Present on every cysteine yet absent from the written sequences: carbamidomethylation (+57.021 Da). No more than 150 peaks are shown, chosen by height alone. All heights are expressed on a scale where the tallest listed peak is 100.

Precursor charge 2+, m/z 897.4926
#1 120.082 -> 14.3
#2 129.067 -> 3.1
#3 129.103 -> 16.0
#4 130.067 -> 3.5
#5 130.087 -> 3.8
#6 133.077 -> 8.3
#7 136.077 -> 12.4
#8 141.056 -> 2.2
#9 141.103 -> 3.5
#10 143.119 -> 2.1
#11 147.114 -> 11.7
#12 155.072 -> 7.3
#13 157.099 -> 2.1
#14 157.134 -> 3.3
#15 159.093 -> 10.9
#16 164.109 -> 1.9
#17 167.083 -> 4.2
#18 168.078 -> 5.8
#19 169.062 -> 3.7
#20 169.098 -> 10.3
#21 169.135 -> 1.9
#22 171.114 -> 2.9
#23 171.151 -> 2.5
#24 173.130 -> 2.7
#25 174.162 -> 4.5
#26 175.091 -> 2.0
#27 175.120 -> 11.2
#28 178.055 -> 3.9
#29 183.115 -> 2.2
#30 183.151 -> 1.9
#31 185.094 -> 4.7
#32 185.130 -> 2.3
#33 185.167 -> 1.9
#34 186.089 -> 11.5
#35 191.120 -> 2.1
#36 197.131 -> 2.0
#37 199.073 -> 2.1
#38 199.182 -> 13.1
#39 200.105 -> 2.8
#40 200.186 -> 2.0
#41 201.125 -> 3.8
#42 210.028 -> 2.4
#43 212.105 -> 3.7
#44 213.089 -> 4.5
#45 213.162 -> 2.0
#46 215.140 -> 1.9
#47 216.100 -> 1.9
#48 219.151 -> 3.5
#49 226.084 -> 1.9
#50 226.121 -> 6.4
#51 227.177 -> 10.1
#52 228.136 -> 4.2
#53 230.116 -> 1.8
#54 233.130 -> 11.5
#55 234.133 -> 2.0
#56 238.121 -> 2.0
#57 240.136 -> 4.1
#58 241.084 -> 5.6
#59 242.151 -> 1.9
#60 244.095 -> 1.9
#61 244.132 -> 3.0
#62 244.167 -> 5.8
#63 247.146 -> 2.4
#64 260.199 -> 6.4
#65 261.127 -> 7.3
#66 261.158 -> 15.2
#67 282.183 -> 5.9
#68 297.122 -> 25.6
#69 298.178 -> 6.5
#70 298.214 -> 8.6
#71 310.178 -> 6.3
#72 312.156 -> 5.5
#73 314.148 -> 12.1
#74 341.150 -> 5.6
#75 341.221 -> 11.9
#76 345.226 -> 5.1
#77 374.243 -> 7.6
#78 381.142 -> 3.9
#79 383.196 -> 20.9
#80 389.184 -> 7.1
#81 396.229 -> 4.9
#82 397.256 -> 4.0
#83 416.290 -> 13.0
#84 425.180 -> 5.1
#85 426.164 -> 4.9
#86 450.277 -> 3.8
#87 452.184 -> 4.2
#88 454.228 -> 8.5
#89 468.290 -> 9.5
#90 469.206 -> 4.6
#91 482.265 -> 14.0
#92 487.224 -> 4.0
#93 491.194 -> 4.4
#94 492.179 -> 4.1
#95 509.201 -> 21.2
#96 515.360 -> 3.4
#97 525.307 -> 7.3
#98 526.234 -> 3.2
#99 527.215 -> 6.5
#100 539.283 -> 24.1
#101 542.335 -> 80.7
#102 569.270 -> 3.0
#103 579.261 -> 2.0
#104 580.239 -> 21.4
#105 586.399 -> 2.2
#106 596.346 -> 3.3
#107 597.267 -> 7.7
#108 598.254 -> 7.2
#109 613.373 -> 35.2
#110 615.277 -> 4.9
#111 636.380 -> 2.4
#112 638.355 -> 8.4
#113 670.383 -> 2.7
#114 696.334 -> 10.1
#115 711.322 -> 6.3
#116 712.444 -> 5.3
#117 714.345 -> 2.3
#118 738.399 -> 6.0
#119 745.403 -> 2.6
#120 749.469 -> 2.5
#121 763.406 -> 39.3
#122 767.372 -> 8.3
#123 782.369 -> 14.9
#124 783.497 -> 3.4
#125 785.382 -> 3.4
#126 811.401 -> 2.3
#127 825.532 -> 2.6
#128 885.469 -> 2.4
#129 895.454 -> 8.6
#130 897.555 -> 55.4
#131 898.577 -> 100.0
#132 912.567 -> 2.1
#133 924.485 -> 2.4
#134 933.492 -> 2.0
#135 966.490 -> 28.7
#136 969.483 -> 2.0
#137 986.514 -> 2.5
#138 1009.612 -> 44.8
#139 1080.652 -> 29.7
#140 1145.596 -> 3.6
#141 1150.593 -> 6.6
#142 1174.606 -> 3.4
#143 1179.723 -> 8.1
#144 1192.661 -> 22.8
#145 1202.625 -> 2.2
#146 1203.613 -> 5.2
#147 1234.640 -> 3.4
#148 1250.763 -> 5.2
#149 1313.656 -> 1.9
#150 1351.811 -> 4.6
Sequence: QGQETAVAPSLVAPALNK
How sure: 0.99
Chemical formula: C78H132N22O26
Backbone bonds with an ion: 15 of 17
From protein: Microtubule-associated protein RP/EB family member 1 (MAPRE1, Q15691)
Taxon: Homo sapiens
Observed mass: 1792.971 Da
Explained peaks: 147.11 y1 +K, 261.16 y2 +N, 374.24 y3 +L, 542.34 y5 +PA, 613.37 y6 +A, 712.44 y7 +V, 825.53 y8 +L, 912.57 y9 +S, 1009.61 y10 +P, 1080.65 y11 +A, 1179.72 y12 +V, 1250.76 y13 +A, 1351.81 y14 +T, 186.09 b2 +QG, 314.15 b3 +Q, 615.28 b6 +ETA, 714.35 b7 +V, 785.38 b8 +A, 129.10 y1-H2O, 130.09 y1-NH3, 244.13 y2-NH3, 525.31 y5-NH3, 596.35 y6-NH3, 168.08 b2-H2O, 169.06 b2-NH3, 297.12 b3-NH3, 425.18 b4-H2O, 426.16 b4-NH3, 526.23 b5-H2O, 527.22 b5-NH3, 597.27 b6-H2O, 598.25 b6-NH3, 696.33 b7-H2O, 767.37 b8-H2O, 240.14 internal-APA, 242.15 internal-AVA, 282.18 internal-PAL, 298.18 internal-PSL, 396.23 internal-PALN

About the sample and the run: Sample origin: Homo sapiens. Experimental condition: strain: Jurkat clone E6-1; material: cells; medium: RPMI-1640 with 10% FBS. The peptides come from proteins digested with trypsin. Analysis was carried out on Q Exactive. The peak lists were processed by MaxQuant, which moves fragments of known charge to their 1+ m/z.